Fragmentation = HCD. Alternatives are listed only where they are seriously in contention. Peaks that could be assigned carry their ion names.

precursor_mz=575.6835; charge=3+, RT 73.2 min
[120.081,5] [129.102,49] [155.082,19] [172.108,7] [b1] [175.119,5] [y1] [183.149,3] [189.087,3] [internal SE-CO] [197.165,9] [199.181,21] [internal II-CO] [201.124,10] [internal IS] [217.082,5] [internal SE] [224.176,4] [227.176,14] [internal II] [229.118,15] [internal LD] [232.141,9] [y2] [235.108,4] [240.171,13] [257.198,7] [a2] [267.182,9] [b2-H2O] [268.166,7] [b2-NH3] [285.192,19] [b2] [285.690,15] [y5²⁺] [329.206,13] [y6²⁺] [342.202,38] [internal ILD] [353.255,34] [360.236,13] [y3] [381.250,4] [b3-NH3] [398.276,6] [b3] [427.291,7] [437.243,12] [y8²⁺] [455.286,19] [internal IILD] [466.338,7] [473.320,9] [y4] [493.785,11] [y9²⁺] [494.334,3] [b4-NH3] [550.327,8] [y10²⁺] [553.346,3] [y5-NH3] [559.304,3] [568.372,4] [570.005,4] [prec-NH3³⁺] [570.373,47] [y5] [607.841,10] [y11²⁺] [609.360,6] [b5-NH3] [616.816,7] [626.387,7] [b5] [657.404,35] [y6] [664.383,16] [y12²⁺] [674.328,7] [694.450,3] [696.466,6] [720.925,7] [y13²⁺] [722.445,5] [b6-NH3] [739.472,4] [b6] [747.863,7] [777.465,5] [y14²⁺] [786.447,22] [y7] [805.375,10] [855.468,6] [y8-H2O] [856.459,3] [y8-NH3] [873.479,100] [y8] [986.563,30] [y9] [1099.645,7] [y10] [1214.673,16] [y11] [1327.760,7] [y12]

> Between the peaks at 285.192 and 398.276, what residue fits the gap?
Peak-to-peak difference 113.084; matches leucine or isoleucine (L/I), residue mass 113.084.

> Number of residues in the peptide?
The peptide has 15 residues.

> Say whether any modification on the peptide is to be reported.
Yes, the peptide is modified: carbamylation on the N-terminus.

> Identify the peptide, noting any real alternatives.
1) [Carbamyl]-KIILDLISESPIKGR: very high

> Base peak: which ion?
m/z 873.479, ion y8, the last 8 residues (SESPIKGR), charge 1+.

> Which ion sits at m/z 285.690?
Ion y5²⁺ is the peak at m/z 285.690: the last 5 residues (PIKGR), charge 2+.

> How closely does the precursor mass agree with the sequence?
The m/z should be 575.6805 in theory, so the error is +5.2 ppm.

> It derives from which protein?
Heterogeneous nuclear ribonucleoprotein K (HNRNPK, P61978), residues 207 to 221.